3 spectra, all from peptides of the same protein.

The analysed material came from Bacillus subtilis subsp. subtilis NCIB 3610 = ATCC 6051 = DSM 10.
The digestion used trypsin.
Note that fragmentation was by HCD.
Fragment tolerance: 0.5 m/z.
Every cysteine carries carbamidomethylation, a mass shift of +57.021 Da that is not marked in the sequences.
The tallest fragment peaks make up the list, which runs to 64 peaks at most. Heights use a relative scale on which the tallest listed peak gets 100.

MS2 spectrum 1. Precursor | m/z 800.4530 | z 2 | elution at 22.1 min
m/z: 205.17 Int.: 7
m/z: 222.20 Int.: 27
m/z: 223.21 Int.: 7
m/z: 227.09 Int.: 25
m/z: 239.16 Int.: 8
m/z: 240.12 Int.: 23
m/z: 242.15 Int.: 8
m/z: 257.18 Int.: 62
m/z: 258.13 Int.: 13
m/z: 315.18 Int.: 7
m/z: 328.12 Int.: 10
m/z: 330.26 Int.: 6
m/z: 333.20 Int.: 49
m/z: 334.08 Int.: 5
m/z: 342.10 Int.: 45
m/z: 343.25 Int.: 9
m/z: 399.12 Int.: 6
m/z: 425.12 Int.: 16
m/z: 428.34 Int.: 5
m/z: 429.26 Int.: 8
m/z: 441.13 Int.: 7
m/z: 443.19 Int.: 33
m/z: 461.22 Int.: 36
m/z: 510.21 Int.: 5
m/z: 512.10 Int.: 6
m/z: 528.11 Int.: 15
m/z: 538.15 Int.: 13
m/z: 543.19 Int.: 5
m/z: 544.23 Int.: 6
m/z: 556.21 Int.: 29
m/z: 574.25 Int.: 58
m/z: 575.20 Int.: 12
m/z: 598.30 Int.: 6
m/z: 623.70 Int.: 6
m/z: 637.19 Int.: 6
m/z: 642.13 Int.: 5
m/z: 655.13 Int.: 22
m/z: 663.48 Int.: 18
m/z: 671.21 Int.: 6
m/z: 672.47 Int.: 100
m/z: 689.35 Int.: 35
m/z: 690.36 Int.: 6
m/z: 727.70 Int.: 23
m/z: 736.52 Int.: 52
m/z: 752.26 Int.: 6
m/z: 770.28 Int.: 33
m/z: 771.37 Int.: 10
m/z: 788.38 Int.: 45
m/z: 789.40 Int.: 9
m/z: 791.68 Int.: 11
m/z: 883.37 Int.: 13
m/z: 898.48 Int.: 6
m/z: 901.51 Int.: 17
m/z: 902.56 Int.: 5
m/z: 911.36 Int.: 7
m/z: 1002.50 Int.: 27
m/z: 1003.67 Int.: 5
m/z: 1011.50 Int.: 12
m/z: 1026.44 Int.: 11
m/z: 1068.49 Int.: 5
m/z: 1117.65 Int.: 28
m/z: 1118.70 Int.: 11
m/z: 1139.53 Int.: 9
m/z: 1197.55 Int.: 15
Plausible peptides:
1. KKPEDTIVDIKGEK | 99%
Peak labels: 239.16 b2-H2O; 240.12 b2-NH3; 257.18 b2; 315.18 y3-H2O; 333.20 y3; 443.19 y4-H2O; 461.22 y4; 574.25 y5; 575.20 y5 isotope; 598.30 b5; 672.47 y12^2+; 689.35 y6; 690.36 y6 isotope; 736.52 y13^2+; 788.38 y7; 789.40 y7 isotope; 791.68 p-H2O^2+; 901.51 y8; 902.56 y8 isotope; 911.36 b8; 1002.50 y9; 1003.67 y9 isotope; 1026.44 b9; 1117.65 y10; 1118.70 y10 isotope; 1139.53 b10

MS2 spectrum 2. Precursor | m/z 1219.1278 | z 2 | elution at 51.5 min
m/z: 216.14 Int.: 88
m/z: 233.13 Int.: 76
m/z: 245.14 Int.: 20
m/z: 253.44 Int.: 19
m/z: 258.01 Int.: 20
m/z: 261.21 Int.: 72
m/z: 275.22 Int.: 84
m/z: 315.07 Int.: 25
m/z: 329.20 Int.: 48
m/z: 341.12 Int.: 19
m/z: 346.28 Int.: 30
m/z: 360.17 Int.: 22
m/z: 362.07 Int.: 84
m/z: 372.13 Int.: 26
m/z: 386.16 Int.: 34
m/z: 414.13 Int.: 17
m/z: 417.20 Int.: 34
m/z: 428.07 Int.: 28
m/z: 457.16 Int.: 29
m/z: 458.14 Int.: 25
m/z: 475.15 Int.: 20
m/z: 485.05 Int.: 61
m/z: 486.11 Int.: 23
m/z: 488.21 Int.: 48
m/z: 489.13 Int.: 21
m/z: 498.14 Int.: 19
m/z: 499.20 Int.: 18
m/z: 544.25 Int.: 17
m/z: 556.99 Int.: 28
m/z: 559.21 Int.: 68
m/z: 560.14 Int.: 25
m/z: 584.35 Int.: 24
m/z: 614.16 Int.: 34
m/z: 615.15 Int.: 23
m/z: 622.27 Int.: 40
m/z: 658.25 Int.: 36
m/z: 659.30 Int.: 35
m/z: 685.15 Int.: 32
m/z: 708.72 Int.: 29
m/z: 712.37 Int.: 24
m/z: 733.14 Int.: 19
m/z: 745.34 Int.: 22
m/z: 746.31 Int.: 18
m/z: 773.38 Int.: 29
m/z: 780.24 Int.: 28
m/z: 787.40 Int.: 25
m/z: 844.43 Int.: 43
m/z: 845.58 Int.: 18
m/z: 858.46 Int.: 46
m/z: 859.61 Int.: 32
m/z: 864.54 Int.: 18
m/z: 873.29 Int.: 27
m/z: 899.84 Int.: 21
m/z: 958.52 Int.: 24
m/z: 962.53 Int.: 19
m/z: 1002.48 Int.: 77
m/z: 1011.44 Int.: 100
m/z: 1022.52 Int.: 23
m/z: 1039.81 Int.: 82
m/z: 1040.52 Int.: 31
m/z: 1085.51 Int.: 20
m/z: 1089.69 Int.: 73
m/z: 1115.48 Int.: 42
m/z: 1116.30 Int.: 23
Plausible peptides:
1. FIVGPCAVESYEQVAEVAAAAKK | 99%
Peak labels: 233.13 a2; 261.21 b2; 275.22 y2; 346.28 y3; 360.17 b3; 417.20 y4 or b4; 488.21 y5; 489.13 y5 isotope; 559.21 y6; 560.14 y6 isotope; 658.25 y7; 733.14 y14^2+; 745.34 b7; 787.40 y8; 844.43 b8; 845.58 b8 isotope; 858.46 y9; 859.61 y9 isotope; 962.53 y18^2+; 1039.81 y20^2+; 1085.51 y11

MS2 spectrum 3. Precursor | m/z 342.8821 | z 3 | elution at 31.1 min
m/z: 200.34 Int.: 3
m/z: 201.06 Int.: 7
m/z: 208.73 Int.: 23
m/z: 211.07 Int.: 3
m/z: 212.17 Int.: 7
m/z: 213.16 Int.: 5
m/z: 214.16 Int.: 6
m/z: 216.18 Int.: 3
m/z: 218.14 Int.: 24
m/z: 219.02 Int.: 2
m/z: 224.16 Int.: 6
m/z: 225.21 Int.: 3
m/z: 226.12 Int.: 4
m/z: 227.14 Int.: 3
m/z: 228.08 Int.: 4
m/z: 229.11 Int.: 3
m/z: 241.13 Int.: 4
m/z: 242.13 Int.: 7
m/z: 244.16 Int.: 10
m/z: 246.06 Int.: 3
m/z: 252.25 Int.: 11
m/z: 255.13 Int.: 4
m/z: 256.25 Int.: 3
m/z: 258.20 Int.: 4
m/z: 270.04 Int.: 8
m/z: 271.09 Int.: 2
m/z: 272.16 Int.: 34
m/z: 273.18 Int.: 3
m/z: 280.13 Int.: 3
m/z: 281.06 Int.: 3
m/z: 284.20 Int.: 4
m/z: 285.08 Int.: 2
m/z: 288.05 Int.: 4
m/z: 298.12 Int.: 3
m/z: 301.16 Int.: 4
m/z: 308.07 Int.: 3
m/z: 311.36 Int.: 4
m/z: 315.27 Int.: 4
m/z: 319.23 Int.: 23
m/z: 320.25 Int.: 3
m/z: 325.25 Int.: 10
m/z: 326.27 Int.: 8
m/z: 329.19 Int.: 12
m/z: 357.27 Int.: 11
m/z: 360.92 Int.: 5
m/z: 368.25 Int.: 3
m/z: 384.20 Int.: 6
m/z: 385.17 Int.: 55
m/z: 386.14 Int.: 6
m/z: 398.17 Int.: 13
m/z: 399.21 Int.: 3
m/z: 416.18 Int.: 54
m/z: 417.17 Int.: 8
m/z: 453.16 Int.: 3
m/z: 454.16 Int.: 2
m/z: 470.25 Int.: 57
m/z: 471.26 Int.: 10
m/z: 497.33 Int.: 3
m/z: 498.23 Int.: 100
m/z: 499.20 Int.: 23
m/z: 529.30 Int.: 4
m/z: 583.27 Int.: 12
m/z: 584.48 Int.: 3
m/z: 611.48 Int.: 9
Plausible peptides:
1. RDLLLPTAK | 99%
Peak labels: 208.73 y4^2+; 218.14 y2; 244.16 a2; 272.16 b2; 319.23 y3; 357.27 a3; 385.17 b3; 386.14 b3 isotope; 416.18 y4; 417.17 y4 isotope; 498.23 b4; 499.20 b4 isotope; 529.30 y5; 611.48 b5

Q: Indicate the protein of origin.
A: Protein AroA(G) (aroA, P39912).

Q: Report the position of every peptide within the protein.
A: KKPEDTIVDIKGEK (100-113), FIVGPCAVESYEQVAEVAAAAKK (121-143), RDLLLPTAK (301-309).

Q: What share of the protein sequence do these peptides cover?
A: The covered part amounts to 46 of 358 residues (13%).